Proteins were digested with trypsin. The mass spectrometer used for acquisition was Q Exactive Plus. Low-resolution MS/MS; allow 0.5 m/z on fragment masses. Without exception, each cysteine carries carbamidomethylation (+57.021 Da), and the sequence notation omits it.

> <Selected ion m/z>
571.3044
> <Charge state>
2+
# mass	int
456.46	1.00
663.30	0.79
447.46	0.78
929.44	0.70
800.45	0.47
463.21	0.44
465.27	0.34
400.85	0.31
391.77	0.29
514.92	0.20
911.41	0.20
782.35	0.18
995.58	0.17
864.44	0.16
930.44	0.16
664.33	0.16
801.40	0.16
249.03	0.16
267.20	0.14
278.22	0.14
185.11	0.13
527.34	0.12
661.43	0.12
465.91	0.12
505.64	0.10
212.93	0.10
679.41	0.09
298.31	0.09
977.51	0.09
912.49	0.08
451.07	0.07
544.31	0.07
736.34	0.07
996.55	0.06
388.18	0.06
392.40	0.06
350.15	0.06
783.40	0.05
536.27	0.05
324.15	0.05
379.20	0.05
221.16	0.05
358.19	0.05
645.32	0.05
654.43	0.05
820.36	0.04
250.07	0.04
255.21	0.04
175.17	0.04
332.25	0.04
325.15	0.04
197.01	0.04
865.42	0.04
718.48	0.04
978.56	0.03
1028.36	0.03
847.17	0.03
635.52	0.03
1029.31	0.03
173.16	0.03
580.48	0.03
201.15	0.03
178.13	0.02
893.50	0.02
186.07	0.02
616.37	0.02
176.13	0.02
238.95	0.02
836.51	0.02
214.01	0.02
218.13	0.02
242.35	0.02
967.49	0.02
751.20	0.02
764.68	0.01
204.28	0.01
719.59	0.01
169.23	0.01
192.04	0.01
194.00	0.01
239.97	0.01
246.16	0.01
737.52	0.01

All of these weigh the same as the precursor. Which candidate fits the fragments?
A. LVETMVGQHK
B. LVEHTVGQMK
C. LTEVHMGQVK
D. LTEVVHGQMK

Answer: B

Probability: 99%
Fragment assignments: y8-H2O(2+) at 456.46, y6 at 663.30, y8 at 929.44, y7 at 800.45, y4 at 463.21, y8(2+) at 465.27, y7(2+) at 400.85, y7-H2O(2+) at 391.77, y9(2+) at 514.92, y8-H2O at 911.41, y7-H2O at 782.35, b9 at 995.58, b8 at 864.44, y8 iso1 at 930.44, y6 iso1 at 664.33, y7 iso1 at 801.40, y2 at 278.22, a2 at 185.11, b6-H2O at 661.43, b6 at 679.41, b9-H2O at 977.51, y8-H2O iso1 at 912.49, y5-H2O at 544.31, b7 at 736.34, b9 iso1 at 996.55, y3-H2O at 388.18, b3-H2O at 324.15, y6-H2O at 645.32, y6(2+) at 332.25, b8 iso1 at 865.42, b7-H2O at 718.48, b7-H2O iso1 at 719.59, b7 iso1 at 737.52